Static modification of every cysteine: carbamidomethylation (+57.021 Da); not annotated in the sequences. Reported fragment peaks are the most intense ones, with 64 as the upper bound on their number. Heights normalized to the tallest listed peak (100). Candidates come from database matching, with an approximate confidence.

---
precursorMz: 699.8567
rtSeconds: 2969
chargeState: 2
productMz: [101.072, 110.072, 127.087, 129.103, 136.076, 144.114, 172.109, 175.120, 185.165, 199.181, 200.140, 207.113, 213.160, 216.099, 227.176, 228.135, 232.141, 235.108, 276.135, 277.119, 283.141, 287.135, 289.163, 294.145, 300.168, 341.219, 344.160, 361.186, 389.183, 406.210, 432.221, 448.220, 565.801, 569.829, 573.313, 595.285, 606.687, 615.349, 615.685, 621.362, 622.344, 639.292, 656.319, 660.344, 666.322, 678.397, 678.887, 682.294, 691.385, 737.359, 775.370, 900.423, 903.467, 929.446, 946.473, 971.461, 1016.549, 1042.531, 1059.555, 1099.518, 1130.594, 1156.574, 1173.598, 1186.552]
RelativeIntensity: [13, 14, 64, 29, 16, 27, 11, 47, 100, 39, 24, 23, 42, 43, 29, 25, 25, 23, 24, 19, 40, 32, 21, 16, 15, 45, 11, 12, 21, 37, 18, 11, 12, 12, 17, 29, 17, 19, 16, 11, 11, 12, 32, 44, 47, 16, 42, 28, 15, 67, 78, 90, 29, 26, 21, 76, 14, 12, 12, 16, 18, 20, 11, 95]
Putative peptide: VISQAYAAYAEGR
Confidence: 99%
Calculated monoisotopic mass: 1397.6939 Da
Precursor mass error: +3.5 ppm
Intensity explained: 39%
Backbone bonds with an ion: 11 of 12
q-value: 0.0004
Organism: Methanococcus maripaludis
Precursor neutral mass: 1397.699 Da
Stretches of unproven order: V1-I2
Identified fragments: a2 at 185.165, y11 at 1186.552, y8 at 900.423, y9 at 971.461, y7 at 737.359, y1 at 175.120, y6 at 666.322, b2 at 213.160, internal SQA at 287.135, y5 at 595.285, y2 at 232.141, y4 at 432.221, imm. Y at 136.076, y10 at 1099.518, imm. Q at 101.072, y3 at 361.186, y3-NH3 at 344.160

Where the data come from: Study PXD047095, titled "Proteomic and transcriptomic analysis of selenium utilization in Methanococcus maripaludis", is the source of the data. The sample was prepared from Methanococcus maripaludis. The study asks which genes and proteins of the methanogenic archaeon Methanococcus maripaludis respond to selenium supply. Five replicate cultures grown with selenite (culture 0) were serially passaged eight times in selenium-free medium (cultures 1 to 8), and the proteome and transcriptome of selenium-adequate and selenium-depleted cells were compared. Selenium sources and putative transporter mutants were further tested with a reporter strain. Conditions of this sample: strain: JJ (DSM 2067); genome: CP026606; material: cells; medium: McSe medium. The digest was prepared with trypsin. Note that the data were acquired on Q Exactive with HCD fragmentation.